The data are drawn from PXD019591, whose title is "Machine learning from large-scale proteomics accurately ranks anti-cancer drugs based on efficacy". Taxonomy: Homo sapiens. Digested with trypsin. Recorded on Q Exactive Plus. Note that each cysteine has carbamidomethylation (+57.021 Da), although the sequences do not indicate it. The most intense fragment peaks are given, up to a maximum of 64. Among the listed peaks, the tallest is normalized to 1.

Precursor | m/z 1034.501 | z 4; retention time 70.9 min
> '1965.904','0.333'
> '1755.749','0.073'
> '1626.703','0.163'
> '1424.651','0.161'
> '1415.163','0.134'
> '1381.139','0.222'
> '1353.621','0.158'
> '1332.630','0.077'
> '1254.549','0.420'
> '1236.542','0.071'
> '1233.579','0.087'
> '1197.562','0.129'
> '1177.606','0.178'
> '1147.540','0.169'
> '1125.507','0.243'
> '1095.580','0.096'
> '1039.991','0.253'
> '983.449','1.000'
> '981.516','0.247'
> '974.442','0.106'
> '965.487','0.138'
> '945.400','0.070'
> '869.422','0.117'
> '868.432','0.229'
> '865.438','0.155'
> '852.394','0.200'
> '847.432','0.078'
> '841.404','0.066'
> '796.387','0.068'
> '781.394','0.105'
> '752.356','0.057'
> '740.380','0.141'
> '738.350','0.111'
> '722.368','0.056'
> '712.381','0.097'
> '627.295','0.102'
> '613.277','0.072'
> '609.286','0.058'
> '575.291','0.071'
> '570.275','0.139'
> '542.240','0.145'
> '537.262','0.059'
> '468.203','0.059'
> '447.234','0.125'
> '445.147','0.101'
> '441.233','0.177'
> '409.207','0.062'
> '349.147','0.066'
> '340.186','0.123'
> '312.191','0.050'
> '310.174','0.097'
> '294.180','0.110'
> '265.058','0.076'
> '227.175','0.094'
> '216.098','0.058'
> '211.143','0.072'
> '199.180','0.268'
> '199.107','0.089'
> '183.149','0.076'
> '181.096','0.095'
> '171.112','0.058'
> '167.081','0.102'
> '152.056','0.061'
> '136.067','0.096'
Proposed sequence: IIPTLEEGLQLPS[Phospho]PTATSQLPLESDAVECLNYQHYK [0.85] / IIPT[Phospho]LEEGLQLPSPTATSQLPLESDAVECLNYQHYK [0.15]
Positional isomers that this scan does not fully resolve.
PTMs: phosphorylation on S13; Share of listed intensity explained: 67%; Cleavages seen: 18 of 35; Neutral mass: 4133.975 Da; Order taken from the database: P3-S13, P14-T15, A16-T17, S18-Q19, P21-L22, S24-D25, Y35-K36
Fragment annotation, assuming the first:
> '1965.904','0.333' [y16]
> '1755.749','0.073' [y14]
> '1626.703','0.163' [y13]
> '1424.651','0.161' [y11]
> '1415.163','0.134' [?]
> '1381.139','0.222' [?]
> '1353.621','0.158' [y10]
> '1332.630','0.077' [y23^2+]
> '1254.549','0.420' [y9]
> '1236.542','0.071' [y9-H2O]
> '1233.579','0.087' [y21^2+]
> '1197.562','0.129' [?]
> '1177.606','0.178' [?]
> '1147.540','0.169' [y19^2+]
> '1125.507','0.243' [y8]
> '1095.580','0.096' [?]
> '1039.991','0.253' [y17^2+]
> '983.449','1.000' [y16^2+]
> '981.516','0.247' [?]
> '974.442','0.106' [y16-H2O^2+]
> '965.487','0.138' [y7]
> '945.400','0.070' [?]
> '869.422','0.117' [?]
> '868.432','0.229' [?]
> '865.438','0.155' [?]
> '852.394','0.200' [y6]
> '847.432','0.078' [?]
> '841.404','0.066' [?]
> '796.387','0.068' [?]
> '781.394','0.105' [?]
> '752.356','0.057' [?]
> '740.380','0.141' [?]
> '738.350','0.111' [y5]
> '722.368','0.056' [?]
> '712.381','0.097' [?]
> '627.295','0.102' [int. PTLEEG]
> '613.277','0.072' [int. PLESDA]
> '609.286','0.058' [?]
> '575.291','0.071' [y4]
> '570.275','0.139' [int. PTLEE]
> '542.240','0.145' [int. PLESD]
> '537.262','0.059' [?]
> '468.203','0.059' [?]
> '447.234','0.125' [y3]
> '445.147','0.101' [?]
> '441.233','0.177' [int. PTLE]
> '409.207','0.062' [?]
> '349.147','0.066' [?]
> '340.186','0.123' [int. PLE]
> '312.191','0.050' [int. IPT]
> '310.174','0.097' [y2]
> '294.180','0.110' [int. IPT-H2O]
> '265.058','0.076' [int. PS[Phospho]]
> '227.175','0.094' [b2]
> '216.098','0.058' [int. SQ]
> '211.143','0.072' [int. IP]
> '199.180','0.268' [a2]
> '199.107','0.089' [int. PT]
> '183.149','0.076' [int. IP-CO]
> '181.096','0.095' [int. PT-H2O]
> '171.112','0.058' [int. GL]
> '167.081','0.102' [?]
> '152.056','0.061' [?]
> '136.067','0.096' [?]